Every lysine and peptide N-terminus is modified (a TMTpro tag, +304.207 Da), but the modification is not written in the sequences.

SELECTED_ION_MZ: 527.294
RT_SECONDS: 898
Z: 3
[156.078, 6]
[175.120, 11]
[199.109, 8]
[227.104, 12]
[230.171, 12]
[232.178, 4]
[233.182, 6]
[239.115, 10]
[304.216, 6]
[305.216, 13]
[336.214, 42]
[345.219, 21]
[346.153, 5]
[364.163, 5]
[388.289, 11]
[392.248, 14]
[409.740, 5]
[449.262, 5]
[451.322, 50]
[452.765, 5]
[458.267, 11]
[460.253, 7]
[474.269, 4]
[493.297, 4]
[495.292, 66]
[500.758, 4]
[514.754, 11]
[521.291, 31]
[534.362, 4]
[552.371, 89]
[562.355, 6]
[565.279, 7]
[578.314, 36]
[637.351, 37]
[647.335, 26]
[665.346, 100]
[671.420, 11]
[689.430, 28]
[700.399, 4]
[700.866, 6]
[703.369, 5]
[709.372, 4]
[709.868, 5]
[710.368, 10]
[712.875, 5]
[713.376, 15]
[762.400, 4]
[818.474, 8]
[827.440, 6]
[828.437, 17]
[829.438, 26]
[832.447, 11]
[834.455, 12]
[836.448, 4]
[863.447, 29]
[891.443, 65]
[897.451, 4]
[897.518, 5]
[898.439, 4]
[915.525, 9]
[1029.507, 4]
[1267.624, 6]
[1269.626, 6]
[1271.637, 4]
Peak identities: 199.109: internal PE-CO | 227.104: internal PE | 239.115: internal HT | 305.216: tag ion | 336.214: y3-H2O 2+ | 345.219: y3 2+ | 346.153: internal PEH-H2O | 364.163: internal PEH | 392.248: b1 | 409.740: y4 2+ | 449.262: y5-H2O 2+ | 451.322: y1 | 458.267: y5 2+ | 493.297: a2 | 514.754: b7 2+ | 521.291: b2 | 534.362: y2-H2O | 552.371: y2 | 565.279: b8 2+ | 578.314: b3 | 637.351: a4 | 647.335: b4-H2O | 665.346: b4 | 671.420: y3-H2O | 689.430: y3 | 762.400: b5 | 818.474: y4 | 863.447: a6 | 891.443: b6 | 897.518: y5-H2O | 915.525: y5
Matches:
- SEGSPEHTK (99%)
Elemental formula: C55[13C]14H112N14[15N]4O23
Bonds covered: 8 of 8
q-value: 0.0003
Source protein: Coiled-coil domain-containing protein 85A (Ccdc85a, Q5SP85)
Protein positions: 237-245
Measured neutral mass: 1578.860 Da

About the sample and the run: The sample was sourced from Mus musculus. Sample conditions: run type: fraction series; material: hippocampus; fraction: 27. Protease: trypsin. Fragmentation by HCD; spectra measured on Orbitrap Exploris 480.